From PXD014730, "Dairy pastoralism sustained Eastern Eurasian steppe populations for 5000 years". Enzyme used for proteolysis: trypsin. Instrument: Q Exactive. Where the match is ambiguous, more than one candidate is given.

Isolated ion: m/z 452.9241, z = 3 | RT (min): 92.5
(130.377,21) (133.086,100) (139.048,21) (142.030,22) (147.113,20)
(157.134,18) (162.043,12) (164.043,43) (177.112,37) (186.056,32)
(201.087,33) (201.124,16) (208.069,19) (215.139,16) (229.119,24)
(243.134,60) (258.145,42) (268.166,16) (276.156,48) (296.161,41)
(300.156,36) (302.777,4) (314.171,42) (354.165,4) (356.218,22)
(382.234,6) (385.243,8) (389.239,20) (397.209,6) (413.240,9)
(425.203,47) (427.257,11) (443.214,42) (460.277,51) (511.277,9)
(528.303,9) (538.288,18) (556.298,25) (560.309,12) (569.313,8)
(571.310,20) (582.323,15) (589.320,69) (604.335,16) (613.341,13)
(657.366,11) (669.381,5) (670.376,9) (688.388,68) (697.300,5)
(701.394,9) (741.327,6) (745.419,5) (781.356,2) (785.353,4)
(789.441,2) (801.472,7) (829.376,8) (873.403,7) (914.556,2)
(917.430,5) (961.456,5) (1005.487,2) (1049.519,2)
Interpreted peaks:
mz,ion
147.113,y1
276.156,y2
389.239,y3
460.277,y4
589.320,y5
688.388,y6
801.472,y7
914.556,y8
201.087,b2
314.171,b3
443.214,b4
556.298,b5
669.381,b6
258.145,y2-H2O
571.310,y5-H2O
670.376,y6-H2O
296.161,b3-H2O
425.203,b4-H2O
538.288,b5-H2O
528.303,a5
201.124,internal VE-CO
215.139,internal LE-CO
229.119,internal VE
243.134,internal LE
300.156,internal VEA
356.218,internal LEL
413.240,internal IVEA
427.257,internal ALEL
Candidate peptides:
1. EALELIVEAIEK, 99%
Molecular formula: C61H105N13O21; Mass error: -3.2 ppm; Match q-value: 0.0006